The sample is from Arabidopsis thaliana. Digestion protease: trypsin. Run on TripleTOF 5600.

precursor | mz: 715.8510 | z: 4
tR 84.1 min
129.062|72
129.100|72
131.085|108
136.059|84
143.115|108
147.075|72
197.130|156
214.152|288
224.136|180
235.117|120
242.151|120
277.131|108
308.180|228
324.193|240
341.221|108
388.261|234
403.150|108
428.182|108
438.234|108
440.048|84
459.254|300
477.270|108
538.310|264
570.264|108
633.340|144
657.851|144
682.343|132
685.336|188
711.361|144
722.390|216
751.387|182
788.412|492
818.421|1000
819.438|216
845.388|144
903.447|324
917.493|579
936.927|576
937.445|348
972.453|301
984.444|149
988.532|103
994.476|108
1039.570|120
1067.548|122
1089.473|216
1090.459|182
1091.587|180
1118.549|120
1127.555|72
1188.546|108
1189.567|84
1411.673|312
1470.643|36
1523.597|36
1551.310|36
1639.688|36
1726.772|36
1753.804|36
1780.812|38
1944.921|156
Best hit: GIHPEVANVASADEFEYKDPVDGSVSK [0.90]
Modified residues: none; Precursor error: +6.5 ppm; Explained intensity: 37%; Backbone bonds with an ion: 7 of 26
Peak labels: 403.150 [internal SADE], 459.254 [b9^2], 477.270 [y5], 633.340 [b6], 788.412 [y8], 818.421 [b8], 903.447 [y9], 917.493 [b9], 936.927 [y17^2], 972.453 [y18^2], 988.532 [b10]